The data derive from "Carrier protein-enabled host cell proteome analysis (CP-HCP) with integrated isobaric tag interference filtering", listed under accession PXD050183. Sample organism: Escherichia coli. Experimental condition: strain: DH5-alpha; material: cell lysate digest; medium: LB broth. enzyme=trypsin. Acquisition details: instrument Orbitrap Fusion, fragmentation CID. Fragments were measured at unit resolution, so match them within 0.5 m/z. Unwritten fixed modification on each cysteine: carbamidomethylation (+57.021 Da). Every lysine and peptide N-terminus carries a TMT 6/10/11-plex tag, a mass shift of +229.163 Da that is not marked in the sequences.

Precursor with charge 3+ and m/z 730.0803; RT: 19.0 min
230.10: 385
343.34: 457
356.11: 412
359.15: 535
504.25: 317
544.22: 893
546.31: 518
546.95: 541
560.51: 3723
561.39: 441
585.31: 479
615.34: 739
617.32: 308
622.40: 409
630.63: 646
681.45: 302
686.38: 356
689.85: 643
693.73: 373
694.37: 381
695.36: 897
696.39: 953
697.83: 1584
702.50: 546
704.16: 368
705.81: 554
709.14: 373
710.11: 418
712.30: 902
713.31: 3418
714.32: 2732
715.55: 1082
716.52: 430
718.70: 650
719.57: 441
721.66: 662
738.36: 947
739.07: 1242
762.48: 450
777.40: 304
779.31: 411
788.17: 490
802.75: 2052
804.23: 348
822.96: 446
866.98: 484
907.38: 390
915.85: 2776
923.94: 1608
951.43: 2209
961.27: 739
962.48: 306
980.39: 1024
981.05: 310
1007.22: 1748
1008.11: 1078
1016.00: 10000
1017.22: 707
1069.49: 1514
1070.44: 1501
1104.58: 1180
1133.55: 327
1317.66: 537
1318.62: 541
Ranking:
- LNSAFKPSGDQPEAIR (confidence 99%)
Chemical formula: C91[13C]8H160N24[15N]2O29
Calculated mass: 2187.2054 Da
Error: +6.3 ppm
Intensity explained: 37%
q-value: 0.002
From protein: UvrABC system protein B (uvrB, P0A8F9)
Residues: 7-22
Species: Escherichia coli
Precursor neutral mass: 2187.219 Da
Residues the ladder does not order: N2-S3, P7-D10, P12-E13, I15-R16
Assigned peaks:
359.15  y3
585.31  y5
713.31  y6
1069.49  y10
822.96  y13^2
923.94  y15^2
343.34  b1
544.22  b3
615.34  b4
762.48  b5
560.51  b6^2
738.36  b10^2
802.75  b11^2
915.85  b13^2
951.43  b14^2
695.36  y6-H2O
696.39  y6-NH3